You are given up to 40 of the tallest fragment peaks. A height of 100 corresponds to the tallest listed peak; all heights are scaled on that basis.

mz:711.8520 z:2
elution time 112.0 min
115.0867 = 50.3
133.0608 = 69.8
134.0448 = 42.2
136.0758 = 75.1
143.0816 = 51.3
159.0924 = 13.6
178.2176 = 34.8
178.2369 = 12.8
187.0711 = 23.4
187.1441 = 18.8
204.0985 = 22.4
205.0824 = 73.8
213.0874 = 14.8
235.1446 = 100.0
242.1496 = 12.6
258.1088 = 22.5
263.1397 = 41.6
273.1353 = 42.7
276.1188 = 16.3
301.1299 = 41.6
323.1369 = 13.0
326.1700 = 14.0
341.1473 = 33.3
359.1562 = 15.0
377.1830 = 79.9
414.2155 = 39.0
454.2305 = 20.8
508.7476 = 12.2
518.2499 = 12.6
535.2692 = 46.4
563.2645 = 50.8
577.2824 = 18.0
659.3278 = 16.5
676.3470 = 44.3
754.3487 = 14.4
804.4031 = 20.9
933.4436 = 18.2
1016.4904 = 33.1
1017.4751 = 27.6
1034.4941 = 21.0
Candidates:
#1 YVNWIQQ[Deamidated]TIAAN[Deamidated] [90%]
#2 YVNWIQ[Deamidated]QTIAAN[Deamidated] [10%]
PTMs: deamidation on Q7 and deamidation on N12
Calculated monoisotopic mass: 1421.6827 Da
Error: +4.7 ppm
Intensity explained: 78%
Bonds covered: 10 of 11
Precursor neutral mass: 1421.689 Da
Order not shown by the fragments: Y1-V2
Marked peaks, taking the likeliest candidate: y1 +N[Deamidated] (134.0448); y2 +A (205.0824); y3 +A (276.1188); b2 +YV (263.1397); b3 +N (377.1830); b4 +W (563.2645); b5 +I (676.3470); b6 +Q (804.4031); b7 +Q[Deamidated] (933.4436); b8 +T (1034.4941); y2-H2O (187.0711); y3-H2O (258.1088); b8-H2O (1016.4904); b8-NH3 (1017.4751); a2 (235.1446); a4 (535.2692); int AA-CO (115.0867); int AA (143.0816); int IQ (242.1496); int NW-CO (273.1353); int NW (301.1299); int QQ[Deamidated]T-H2O (341.1473); int QQ[Deamidated]T (359.1562); int NWI (414.2155); Y immonium (136.0758); W immonium (159.0924)

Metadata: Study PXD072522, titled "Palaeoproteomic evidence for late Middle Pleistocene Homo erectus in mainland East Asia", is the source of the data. Experimental condition: method: data-dependent acquisition. Cleavage enzyme: trypsin. Tandem mass spectra were obtained by HCD.